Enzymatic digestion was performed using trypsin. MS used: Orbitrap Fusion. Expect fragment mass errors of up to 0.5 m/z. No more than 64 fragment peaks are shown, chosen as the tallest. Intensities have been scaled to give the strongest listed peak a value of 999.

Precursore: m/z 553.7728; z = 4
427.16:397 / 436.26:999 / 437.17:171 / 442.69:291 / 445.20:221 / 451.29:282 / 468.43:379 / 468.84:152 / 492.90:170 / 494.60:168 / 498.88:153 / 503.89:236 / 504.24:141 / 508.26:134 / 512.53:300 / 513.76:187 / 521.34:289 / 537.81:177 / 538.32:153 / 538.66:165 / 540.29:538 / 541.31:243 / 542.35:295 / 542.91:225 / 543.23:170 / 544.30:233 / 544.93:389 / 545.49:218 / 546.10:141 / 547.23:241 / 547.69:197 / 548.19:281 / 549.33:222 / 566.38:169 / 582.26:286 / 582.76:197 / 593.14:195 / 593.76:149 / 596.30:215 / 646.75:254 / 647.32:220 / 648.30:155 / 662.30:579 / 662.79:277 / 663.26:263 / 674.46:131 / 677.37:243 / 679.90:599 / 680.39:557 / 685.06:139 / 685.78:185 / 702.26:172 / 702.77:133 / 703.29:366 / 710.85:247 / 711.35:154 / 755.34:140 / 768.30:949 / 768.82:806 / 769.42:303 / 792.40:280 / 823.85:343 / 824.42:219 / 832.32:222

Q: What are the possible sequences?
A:
1. [TMTpro]-MLQDQEHHWYLHDR (confidence 99%)

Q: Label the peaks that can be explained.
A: 427.16 [y3], 436.26 [b1], 437.17 [b1 M+1], 521.34 [a2], 540.29 [y4], 541.31 [y4 M+1], 582.26 [y8²⁺], 593.76 [b7²⁺], 646.75 [y9²⁺], 662.30 [b8²⁺], 677.37 [b3], 703.29 [y5], 710.85 [y10²⁺], 755.34 [b9²⁺], 768.30 [y11²⁺], 792.40 [b4], 832.32 [y12²⁺]

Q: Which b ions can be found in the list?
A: b1, b3, b4, b7, b8 and b9.

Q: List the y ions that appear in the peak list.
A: y3, y4, y5, y8, y9, y10, y11 and y12.

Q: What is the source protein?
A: Serpin family A member 4 (SERPINA4, A0A5F7ZU91), residues 246 to 259 (not unique: other genes encoding it, 1).